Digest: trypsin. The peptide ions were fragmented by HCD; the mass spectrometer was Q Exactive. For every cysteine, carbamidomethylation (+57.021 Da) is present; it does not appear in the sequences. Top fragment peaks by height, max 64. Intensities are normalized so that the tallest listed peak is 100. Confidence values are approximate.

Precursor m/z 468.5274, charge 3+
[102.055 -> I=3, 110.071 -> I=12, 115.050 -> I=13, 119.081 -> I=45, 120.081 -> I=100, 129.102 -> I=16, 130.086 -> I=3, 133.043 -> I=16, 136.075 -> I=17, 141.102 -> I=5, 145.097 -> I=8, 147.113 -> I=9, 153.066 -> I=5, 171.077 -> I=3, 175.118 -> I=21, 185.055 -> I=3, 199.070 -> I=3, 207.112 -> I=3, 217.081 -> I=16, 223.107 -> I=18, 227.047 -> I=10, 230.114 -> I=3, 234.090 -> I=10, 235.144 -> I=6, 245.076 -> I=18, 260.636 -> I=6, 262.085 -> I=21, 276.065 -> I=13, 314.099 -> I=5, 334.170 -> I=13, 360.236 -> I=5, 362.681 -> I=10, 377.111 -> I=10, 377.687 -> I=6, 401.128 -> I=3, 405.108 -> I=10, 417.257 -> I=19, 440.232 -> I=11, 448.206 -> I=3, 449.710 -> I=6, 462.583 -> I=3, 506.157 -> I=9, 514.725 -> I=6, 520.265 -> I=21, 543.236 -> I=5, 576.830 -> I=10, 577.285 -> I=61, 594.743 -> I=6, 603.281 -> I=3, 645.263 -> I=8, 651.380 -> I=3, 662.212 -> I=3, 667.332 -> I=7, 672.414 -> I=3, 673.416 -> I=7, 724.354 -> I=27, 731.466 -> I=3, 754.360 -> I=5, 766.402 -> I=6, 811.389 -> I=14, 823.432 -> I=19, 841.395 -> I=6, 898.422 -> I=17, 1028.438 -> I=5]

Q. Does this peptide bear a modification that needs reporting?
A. Yes. The peptide carries the following: a diglycine remnant of ubiquitin on K9.

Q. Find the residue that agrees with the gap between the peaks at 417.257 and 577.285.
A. The spacing comes out at 160.028. That corresponds to cysteine (C) with carbamidomethylation, residue mass 160.031.

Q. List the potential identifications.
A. TCDESSFCK[+114.0429]R
Certainty: 99%

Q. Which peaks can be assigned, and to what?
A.
102.055: imm. E
120.081: imm. F
133.043: imm. C(cam)
175.118: y1
199.070: internal ES-H2O
217.081: internal ES
234.090: a2
245.076: internal DE
262.085: b2
276.065: internal CD
362.681: y4^2
377.111: b3
405.108: internal CDE
417.257: y2
449.710: y6^2
506.157: b4
577.285: y3
662.212: b6-H2O
724.354: y4
811.389: y5
898.422: y6

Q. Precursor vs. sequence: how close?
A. From the calculated m/z, 468.5275, an error of -0.1 ppm follows.

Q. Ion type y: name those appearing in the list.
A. y1, y2, y3, y4, y5 and y6.